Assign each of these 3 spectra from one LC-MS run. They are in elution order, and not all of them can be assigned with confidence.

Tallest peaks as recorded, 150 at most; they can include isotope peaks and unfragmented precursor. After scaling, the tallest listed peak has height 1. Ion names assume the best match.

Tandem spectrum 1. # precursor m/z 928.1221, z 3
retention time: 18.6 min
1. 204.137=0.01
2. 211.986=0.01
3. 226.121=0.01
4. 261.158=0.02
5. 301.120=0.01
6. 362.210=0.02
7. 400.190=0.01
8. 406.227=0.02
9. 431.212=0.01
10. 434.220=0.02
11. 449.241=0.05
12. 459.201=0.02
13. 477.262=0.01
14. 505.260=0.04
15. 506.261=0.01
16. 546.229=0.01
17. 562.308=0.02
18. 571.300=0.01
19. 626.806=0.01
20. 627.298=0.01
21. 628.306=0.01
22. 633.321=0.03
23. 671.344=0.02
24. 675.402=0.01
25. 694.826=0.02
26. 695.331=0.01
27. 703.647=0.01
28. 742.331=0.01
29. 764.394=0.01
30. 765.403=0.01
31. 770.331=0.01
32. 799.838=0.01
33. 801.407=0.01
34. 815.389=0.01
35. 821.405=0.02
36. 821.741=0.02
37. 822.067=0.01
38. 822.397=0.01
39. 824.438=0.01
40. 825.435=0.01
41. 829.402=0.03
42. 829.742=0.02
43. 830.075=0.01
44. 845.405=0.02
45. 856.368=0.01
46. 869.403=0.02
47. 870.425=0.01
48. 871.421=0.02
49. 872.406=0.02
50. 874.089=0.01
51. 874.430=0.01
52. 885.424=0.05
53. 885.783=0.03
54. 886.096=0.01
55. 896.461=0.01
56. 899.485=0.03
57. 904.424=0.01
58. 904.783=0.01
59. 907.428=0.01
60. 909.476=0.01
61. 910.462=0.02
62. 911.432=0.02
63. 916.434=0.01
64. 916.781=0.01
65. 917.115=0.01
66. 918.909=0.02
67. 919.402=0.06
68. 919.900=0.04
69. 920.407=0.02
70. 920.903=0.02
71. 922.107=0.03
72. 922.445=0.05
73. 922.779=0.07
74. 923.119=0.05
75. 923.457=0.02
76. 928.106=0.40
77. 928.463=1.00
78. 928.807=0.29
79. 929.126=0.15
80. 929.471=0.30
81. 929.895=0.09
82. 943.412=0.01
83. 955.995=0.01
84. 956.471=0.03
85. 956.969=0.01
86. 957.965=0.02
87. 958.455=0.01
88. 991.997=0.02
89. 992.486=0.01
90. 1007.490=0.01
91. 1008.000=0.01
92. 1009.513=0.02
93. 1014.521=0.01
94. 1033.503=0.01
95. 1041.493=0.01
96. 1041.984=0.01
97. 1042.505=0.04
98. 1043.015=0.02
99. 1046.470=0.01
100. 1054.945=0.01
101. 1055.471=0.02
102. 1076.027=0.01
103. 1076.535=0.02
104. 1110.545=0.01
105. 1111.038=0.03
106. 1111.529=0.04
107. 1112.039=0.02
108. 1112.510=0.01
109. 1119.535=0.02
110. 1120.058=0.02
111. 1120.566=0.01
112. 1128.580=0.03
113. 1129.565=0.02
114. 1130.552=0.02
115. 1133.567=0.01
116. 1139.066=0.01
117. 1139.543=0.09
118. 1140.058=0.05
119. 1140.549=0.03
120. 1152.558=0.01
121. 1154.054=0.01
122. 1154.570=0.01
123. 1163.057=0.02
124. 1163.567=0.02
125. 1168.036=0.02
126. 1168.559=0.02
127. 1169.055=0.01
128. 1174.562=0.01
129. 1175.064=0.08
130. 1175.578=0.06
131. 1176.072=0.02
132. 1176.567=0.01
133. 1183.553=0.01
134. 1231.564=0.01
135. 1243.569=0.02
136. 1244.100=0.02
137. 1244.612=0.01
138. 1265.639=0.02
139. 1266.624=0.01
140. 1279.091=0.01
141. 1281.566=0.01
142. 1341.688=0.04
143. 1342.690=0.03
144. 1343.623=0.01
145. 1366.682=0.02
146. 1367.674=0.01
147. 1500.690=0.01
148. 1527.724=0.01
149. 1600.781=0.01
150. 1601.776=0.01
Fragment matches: 226.121: b3; 434.220: b5; 477.262: a6; 505.260: b6; 506.261: b6 iso1; 628.306: b13^2; 764.394: y7; 765.403: y7 iso1; 845.405: b17^2; 871.421: b10; 872.406: b18-NH3^2; 885.424: y25^3; 922.107: prec-H2O^3; 922.445: prec-H2O^3 iso1; 922.779: prec-H2O^3 iso2; 923.119: prec-H2O^3 iso3; 956.471: y17^2; 956.969: y17^2 iso1; 991.997: y18^2; 1033.503: y19-H2O^2; 1042.505: y19^2; 1043.015: y19^2 iso1; 1111.038: y20^2; 1130.552: b23^2; 1139.543: y21^2; 1175.064: y22^2; 1231.564: b25-H2O^2; 1243.569: y23^2; 1279.091: y24^2; 1343.623: y12; 1527.724: y14
Sequences that fit: {"AGPAHAGHTAPMRPSYSAQ(deam)EGLAGYQR": "45%", "AGPAHAGHTAPMRPSYSAQEGLAGYQ(deam)R": "35%", "other": "20%"}
Localization is not certain.

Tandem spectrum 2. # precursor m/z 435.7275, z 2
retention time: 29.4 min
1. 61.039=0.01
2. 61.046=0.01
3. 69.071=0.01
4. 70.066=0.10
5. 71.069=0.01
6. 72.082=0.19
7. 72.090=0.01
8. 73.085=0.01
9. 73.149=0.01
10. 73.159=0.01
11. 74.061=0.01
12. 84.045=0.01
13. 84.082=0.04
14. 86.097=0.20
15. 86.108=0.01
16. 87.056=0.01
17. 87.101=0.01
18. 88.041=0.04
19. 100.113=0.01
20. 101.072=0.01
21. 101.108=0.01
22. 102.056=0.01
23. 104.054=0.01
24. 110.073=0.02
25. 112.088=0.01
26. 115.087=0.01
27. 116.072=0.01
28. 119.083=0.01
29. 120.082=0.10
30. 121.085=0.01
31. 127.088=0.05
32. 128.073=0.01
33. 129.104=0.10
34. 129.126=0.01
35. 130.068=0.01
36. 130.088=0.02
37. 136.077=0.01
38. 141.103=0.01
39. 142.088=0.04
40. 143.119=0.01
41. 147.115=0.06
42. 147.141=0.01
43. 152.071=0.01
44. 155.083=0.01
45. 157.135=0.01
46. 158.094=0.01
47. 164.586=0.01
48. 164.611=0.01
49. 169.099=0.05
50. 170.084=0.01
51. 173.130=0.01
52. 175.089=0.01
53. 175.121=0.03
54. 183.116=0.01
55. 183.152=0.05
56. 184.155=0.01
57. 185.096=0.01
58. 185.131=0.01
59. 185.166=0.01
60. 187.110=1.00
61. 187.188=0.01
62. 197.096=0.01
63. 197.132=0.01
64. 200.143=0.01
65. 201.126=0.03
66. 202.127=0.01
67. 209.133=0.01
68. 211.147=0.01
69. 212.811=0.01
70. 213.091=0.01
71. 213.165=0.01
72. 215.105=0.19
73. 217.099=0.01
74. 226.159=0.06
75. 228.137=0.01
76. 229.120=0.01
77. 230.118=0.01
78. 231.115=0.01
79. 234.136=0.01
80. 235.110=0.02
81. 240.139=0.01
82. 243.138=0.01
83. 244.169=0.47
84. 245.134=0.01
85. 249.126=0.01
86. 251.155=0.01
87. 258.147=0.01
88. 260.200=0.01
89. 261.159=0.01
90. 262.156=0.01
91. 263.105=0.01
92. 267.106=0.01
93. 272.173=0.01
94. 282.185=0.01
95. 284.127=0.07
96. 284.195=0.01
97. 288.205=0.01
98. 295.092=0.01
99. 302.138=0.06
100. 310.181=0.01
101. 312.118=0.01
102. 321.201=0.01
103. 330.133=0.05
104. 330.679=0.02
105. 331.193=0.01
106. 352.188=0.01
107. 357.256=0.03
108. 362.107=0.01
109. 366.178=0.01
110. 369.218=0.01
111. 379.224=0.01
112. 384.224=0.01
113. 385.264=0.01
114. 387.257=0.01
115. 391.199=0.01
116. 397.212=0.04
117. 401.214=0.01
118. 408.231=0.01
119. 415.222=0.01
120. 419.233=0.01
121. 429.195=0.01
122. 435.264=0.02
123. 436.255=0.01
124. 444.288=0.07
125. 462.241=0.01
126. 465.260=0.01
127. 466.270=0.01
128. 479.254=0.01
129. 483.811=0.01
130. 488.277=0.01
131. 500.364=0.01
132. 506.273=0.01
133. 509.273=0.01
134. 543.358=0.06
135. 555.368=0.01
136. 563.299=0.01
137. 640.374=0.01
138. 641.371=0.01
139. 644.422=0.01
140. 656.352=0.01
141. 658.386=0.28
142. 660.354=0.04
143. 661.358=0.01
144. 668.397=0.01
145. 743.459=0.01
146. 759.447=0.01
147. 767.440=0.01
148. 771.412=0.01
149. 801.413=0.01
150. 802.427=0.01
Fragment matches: no ion series assigned
Sequences that fit: no confident match

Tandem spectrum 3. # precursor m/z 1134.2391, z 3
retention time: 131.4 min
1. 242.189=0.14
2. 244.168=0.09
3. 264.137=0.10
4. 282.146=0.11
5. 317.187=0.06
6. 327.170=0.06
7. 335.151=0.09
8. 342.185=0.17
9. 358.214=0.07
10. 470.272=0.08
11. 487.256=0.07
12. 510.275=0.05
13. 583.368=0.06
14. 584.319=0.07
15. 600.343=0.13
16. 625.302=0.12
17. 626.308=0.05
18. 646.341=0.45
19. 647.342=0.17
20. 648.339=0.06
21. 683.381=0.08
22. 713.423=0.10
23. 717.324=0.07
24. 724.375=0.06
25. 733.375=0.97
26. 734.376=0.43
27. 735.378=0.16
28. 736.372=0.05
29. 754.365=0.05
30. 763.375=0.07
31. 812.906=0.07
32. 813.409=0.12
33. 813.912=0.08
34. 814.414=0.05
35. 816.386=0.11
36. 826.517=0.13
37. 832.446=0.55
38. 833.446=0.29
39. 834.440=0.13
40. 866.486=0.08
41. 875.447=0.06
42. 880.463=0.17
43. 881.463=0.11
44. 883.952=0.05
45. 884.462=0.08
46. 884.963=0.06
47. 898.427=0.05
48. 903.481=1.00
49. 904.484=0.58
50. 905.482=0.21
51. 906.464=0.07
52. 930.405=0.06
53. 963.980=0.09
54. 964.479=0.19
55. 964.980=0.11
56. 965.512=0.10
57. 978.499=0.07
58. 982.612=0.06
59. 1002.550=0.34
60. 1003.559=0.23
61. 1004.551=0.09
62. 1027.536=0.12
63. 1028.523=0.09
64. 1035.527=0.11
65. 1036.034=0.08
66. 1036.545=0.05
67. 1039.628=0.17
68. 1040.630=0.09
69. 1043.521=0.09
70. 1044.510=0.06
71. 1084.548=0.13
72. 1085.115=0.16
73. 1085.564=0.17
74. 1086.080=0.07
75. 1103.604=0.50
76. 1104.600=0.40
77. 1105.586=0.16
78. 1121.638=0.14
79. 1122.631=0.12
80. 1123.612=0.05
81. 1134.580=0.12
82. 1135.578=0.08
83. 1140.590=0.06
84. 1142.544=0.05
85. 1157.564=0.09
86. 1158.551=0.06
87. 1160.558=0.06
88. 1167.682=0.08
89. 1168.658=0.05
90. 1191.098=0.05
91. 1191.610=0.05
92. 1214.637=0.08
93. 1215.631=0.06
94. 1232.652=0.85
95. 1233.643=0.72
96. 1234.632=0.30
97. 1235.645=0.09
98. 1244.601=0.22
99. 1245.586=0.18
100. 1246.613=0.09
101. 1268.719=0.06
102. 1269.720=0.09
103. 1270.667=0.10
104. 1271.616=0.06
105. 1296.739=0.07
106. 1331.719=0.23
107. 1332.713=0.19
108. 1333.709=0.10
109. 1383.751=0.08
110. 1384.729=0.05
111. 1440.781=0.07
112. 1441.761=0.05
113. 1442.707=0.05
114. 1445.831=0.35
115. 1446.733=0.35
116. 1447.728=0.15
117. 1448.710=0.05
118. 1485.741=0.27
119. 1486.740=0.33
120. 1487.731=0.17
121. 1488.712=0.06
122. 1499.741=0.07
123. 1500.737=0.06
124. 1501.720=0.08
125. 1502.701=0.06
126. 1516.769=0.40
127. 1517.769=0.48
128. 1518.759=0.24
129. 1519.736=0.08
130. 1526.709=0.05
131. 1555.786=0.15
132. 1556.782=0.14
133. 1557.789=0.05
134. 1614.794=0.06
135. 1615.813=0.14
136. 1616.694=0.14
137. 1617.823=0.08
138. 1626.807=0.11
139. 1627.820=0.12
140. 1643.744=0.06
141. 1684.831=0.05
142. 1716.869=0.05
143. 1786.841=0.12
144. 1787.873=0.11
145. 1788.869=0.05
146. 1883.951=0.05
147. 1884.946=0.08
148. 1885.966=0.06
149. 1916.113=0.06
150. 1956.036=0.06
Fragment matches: 244.168: y2; 327.170: b4-H2O; 358.214: y3; 487.256: y4; 600.343: y5; 683.381: y13-H2O^2; 713.423: y6; 826.517: y7; 898.427: b10; 982.612: y9; 1039.628: y10; 1040.630: y10 iso1; 1142.544: b12-H2O; 1160.558: b12; 1167.682: y11; 1296.739: y12; 1383.751: y13; 1440.781: y14; 1442.707: y27-H2O^2; 1501.720: b15; 1519.736: y29-H2O^2; 1555.786: y15; 1556.782: y15 iso1; 1557.789: y15 iso2; 1614.794: b16; 1626.807: y16; 1627.820: y16 iso1; 1786.841: y17
Sequences that fit: {"GSSLPGPAC(cam)AYVNLNIC(cam)AN(deam)GSEQGGVLLLENPK": "80%", "other": "20%"}

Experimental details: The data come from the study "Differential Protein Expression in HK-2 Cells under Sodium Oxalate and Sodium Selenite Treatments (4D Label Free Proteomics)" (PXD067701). Species sampled: Homo sapiens. Urea lysis, FASP trypsin digestion; nanoLC (EASY nLC 1200, 30 cm C18, 150 min gradient) on Q Exactive HF-X, data-dependent acquisition, HCD top 60. Recorded for this sample: strain: HK-2; material: cells. The proteins had been digested by trypsin. Which fragmentation method? HCD.